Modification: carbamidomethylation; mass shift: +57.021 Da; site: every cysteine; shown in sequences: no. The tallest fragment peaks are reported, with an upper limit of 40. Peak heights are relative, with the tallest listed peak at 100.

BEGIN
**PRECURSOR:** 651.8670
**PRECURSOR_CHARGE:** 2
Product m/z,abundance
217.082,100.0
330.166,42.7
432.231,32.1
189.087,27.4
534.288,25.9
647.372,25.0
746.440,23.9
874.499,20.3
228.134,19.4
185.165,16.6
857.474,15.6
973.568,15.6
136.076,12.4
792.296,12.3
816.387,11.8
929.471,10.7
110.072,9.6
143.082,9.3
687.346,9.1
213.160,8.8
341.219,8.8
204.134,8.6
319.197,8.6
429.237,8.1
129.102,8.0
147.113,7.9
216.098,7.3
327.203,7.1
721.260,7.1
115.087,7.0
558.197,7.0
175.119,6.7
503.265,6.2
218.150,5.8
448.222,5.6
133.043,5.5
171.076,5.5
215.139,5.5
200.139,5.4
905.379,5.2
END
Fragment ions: y1-H2O = 129.102; y1 = 147.113; IV-CO internal = 185.165; a2 = 189.087; y2-H2O = 200.139; IV internal = 213.160; IT internal = 215.139; TN internal = 216.098; b2 = 217.082; y2 = 218.150; VQ internal = 228.134; y3 = 319.197; VQV internal = 327.203; b3 = 330.166; IVQ internal = 341.219; b4 = 429.237; y5 = 534.288; y6 = 647.372; y7 = 746.440; y8-NH3 = 857.474; y8 = 874.499; y9 = 973.568
Candidate sequences: {"SEIVQVITNTAK": "99%"}
Formula: C56H99N15O20
Precursor mass error: +0.3 ppm
Explained intensity: 71%
Backbone bonds with an ion: 9 of 11
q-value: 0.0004

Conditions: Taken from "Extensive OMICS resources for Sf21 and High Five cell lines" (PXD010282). The study's record names Spodoptera frugiperda and Trichoplusia ni. Conditions of this sample: strain: Sf21; material: cells; extract: tryptic peptides, high pH reversed-phase prefractionated; method: MaxQuant Andromeda peak list, HCD FTMS. For digestion, trypsin was used. The software merged each recognised isotope cluster into one peak at charge 1.